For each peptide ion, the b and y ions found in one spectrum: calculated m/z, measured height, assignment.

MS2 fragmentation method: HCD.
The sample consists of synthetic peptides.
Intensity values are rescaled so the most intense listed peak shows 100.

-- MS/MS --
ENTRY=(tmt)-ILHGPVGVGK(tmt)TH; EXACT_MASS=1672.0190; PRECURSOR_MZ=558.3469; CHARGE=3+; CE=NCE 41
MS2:
	456.338	100.0 = b2
	325.713	71.0 = b4++
	343.254	58.0 = b1
	156.077	57.0 = y1
	297.202	57.0 = b3++
	650.419	51.0 = b4
	671.404	34.0 = y4
	593.397	31.0 = b3
	827.494	30.0 = y6
	414.250	15.0 = y6++
	374.239	14.0 = b5++
	257.124	12.0 = y2
	452.284	11.0 = b7++
	336.206	10.0 = y4++
	423.774	10.0 = b6++
	770.472	8.0 = y5
	926.562	7.0 = y7
	385.740	6.0 = y5++
	614.382	6.0 = y3
	540.822	5.0 = y9++
	1080.636	4.0 = y9
	463.785	3.0 = y7++
	512.311	3.0 = y8++
	530.329	3.0 = b9++
	609.351	3.0 = y10++
	708.958	3.0 = b10++
	903.561	3.0 = b7
	1023.615	3.0 = y8
	846.540	2.0 = b6
	307.695	1.0 = y3++
	1002.630	1.0 = b8

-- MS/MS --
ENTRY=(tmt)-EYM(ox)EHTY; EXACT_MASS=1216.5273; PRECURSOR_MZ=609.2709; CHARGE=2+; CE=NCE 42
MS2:
	522.276	100.0 = b2
	359.213	65.4 = b1
	798.354	51.9 = b4
	669.312	38.5 = b3
	182.081	30.8 = y1
	283.129	25.0 = y2
	468.210	17.3 = b5++
	420.188	11.5 = y3
	549.230	3.8 = y4

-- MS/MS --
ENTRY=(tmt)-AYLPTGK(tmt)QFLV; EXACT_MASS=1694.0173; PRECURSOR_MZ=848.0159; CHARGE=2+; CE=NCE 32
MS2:
	577.355	100.0 = b3
	1118.677	97.0 = y8
	464.271	82.0 = b2
	789.476	76.0 = b10++
	732.934	61.0 = b9++
	301.207	42.0 = b1
	659.400	39.0 = b8++
	595.371	18.0 = b7++
	1231.761	18.0 = y9
	1394.824	12.0 = y10
	559.842	11.0 = y8++
	920.577	10.0 = y6
	1021.624	5.0 = y7
	832.477	4.0 = b6
	863.555	4.0 = y5
	231.170	3.0 = y2
	616.384	3.0 = y9++
	674.407	2.0 = b4

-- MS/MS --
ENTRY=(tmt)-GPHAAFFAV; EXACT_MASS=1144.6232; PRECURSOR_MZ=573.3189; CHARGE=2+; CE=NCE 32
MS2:
	332.192	100.0 = b5++
	405.727	71.0 = b6++
	296.674	38.0 = b4++
	479.261	19.0 = b7++
	663.378	13.0 = b5
	810.446	9.0 = b6
	514.779	7.0 = b8++
	521.303	7.0 = b3
	592.340	7.0 = b4
	189.123	5.0 = y2
	336.192	2.0 = y3
	957.514	2.0 = b7
	118.086	1.0 = y1
	287.192	1.0 = b1
	384.244	1.0 = b2

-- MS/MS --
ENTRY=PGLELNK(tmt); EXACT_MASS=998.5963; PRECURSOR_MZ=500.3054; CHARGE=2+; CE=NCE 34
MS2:
	155.081	100.0 = b2
	490.319	92.0 = y2
	376.276	72.0 = y1
	603.403	58.0 = y3
	268.166	50.0 = b3
	397.208	41.0 = b4
	732.445	26.0 = y4
	845.529	15.0 = y5
	510.292	5.0 = b5
	902.551	5.0 = y6